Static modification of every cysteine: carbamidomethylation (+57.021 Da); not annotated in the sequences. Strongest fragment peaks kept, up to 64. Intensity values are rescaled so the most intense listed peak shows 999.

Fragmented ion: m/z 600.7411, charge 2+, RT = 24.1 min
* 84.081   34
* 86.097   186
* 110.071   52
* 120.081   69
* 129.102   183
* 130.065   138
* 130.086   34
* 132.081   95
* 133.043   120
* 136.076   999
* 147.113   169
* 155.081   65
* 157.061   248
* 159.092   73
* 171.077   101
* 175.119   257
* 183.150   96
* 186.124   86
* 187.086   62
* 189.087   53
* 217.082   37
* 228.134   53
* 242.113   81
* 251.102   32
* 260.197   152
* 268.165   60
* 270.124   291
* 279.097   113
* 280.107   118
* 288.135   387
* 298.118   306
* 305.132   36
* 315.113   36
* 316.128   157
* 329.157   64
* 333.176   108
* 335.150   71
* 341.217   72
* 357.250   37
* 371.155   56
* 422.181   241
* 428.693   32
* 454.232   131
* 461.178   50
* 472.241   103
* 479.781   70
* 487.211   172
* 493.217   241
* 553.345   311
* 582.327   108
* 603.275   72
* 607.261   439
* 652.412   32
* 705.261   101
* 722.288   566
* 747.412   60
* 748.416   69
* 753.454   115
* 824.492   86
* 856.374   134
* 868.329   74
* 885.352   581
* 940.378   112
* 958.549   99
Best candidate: EWYDNASCR - almost certain
Error: +0.9 ppm
Bonds covered: 7 of 8
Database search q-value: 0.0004
Source protein: Obscurin (PSYICH_LOCUS8494, A0A9P0GFX6)
Residues: 3691-3699
Organism: Psylliodes chrysocephalus
Precursor neutral mass: 1199.468 Da
Residues the ladder does not order: E1-W2
Peaks accounted for:
| m/z | ion |
|---|---|
| 133.04 | immonium C(cam) |
| 136.08 | immonium Y |
| 159.09 | immonium W |
| 175.12 | y1+ |
| 251.10 | internal YD-CO |
| 279.10 | internal YD |
| 288.14 | a2+ |
| 298.12 | b2-H2O+ |
| 316.13 | b2+ |
| 335.15 | y2+ |
| 422.18 | y3+ |
| 461.18 | b3-H2O+ |
| 493.22 | y4+ |
| 607.26 | y5+ |
| 705.26 | y6-NH3+ |
| 722.29 | y6+ |
| 868.33 | y7-NH3+ |
| 885.35 | y7+ |

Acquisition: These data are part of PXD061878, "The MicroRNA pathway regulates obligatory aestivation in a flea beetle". Sample source (organism): Psylliodes chrysocephalus. The digest was prepared with trypsin. Note that the data were acquired on Q Exactive with HCD fragmentation.